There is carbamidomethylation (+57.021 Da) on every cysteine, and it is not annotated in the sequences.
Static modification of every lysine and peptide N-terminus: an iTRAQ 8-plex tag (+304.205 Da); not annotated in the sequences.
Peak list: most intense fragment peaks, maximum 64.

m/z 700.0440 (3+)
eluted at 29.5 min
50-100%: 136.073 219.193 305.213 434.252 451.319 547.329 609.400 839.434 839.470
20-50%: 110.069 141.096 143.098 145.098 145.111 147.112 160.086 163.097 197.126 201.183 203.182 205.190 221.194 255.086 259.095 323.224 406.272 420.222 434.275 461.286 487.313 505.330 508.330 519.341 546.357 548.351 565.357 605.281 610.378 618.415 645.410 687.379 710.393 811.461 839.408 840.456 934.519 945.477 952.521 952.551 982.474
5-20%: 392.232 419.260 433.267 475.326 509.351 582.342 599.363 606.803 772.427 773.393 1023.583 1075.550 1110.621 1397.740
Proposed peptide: ELYEIASTN(deam)YTGK
Assignment confidence: strong
Competing matches: ELYEIASTNYTGK selected as M+1 [very weak]
Deamidation and a 13C precursor both add about 1 Da.
Formula: C80[13C]14H148N20[15N]2O31
Calculated monoisotopic mass: 2097.1091 Da
Matched intensity: 30%
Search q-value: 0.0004
From protein: GST C-terminal domain-containing protein (Ahy_B04g070758, A0A444ZJ26)
Measured neutral mass: 2097.110 Da
Order not shown by the fragments: T8-T11
Fragment annotation, taking the likeliest candidate: imm Y (136.073) | whole tag (305.213) | b1 (434.252) | y1 (451.319) | y2 (508.330) | a2 (519.341) | b2 (547.329) | b3 (710.393) | b4 (839.434) | b5-H2O (934.519) | b5 (952.521) | b6 (1023.583) | y7 (1075.550) | b7 (1110.621)

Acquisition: The material is from Arachis hypogaea. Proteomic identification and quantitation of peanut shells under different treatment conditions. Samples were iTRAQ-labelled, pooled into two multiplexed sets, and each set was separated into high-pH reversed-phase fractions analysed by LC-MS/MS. Sample details: run type: fraction series; material: shell; extract: high-pH reversed-phase peptide fraction; itraq channels: mixed treatment conditions. The digesting enzyme was trypsin. Analysis was carried out on TripleTOF 5600.